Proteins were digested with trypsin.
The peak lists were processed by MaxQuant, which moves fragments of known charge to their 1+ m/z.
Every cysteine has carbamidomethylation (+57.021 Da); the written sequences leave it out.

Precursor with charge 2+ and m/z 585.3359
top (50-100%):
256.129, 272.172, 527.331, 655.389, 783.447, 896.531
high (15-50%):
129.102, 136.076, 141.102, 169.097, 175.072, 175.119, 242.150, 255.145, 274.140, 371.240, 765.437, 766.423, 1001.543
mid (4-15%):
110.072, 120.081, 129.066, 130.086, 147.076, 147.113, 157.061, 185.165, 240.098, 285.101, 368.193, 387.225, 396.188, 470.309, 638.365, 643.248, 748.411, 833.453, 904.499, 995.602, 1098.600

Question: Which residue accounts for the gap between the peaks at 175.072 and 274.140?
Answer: The two peaks differ by 99.068; this matches valine (V), residue mass 99.068.

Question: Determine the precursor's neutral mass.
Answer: Evaluating 2 × (m/z − 1.00728) gives 1168.657 Da.

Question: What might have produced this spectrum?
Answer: SSVIQQGVVPR (firm)

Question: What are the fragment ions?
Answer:
147.076 → a2
157.061 → b2-H2O
175.072 → b2
175.119 → y1
242.150 → internal IQ
255.145 → y2-NH3
256.129 → b3-H2O
272.172 → y2
274.140 → b3
371.240 → y3
387.225 → b4
470.309 → y4
527.331 → y5
638.365 → y6-NH3
655.389 → y6
766.423 → y7-NH3
783.447 → y7
896.531 → y8
995.602 → y9